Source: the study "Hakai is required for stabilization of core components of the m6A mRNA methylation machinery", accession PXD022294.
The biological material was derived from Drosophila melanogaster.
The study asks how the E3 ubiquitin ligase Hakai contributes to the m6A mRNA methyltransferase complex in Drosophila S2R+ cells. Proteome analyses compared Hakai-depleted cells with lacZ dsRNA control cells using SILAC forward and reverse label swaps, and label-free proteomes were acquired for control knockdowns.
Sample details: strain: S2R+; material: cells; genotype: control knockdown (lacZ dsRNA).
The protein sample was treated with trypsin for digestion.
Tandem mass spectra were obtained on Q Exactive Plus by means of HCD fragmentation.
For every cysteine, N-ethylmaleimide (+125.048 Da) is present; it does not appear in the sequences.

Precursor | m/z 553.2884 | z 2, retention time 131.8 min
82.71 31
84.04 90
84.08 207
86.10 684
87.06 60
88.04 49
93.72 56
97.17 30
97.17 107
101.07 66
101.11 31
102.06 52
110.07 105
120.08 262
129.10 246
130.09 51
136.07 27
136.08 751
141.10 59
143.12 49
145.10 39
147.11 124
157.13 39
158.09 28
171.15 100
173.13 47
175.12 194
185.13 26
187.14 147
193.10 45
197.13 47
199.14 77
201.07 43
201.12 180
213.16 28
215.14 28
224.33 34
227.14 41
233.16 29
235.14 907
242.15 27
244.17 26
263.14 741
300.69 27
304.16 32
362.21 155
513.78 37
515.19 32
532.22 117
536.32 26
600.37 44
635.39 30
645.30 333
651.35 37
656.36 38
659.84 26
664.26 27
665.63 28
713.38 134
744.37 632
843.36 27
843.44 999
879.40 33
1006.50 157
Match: VYVVLCER (confident, 99%)
PTMs: only the fixed ones
Calculated monoisotopic mass: 1104.5638 Da
Backbone bonds with an ion: 7 of 7
Source protein: Protein mahjong (mahj, Q9W2F2)
Protein positions: 704-711
Organism: Drosophila melanogaster
Neutral mass: 1104.562 Da
Residues whose order the peaks leave open: none
Explained peaks: 843.44 [y6+], 235.14 [a2+], 136.08 [imm Y], 263.14 [b2+], 86.10 [imm L/I], 744.37 [y5+], 645.30 [y4+], 175.12 [y1+], 1006.50 [y7+], 362.21 [b3+], 532.22 [y3+], 171.15 [int(VV-CO)], 84.04 [imm E-H2O], 199.14 [int(VV)], 102.06 [imm E], 304.16 [y2+], 515.19 [y3-NH3+], 213.16 [int(VL)], 158.09 [y1-NH3+]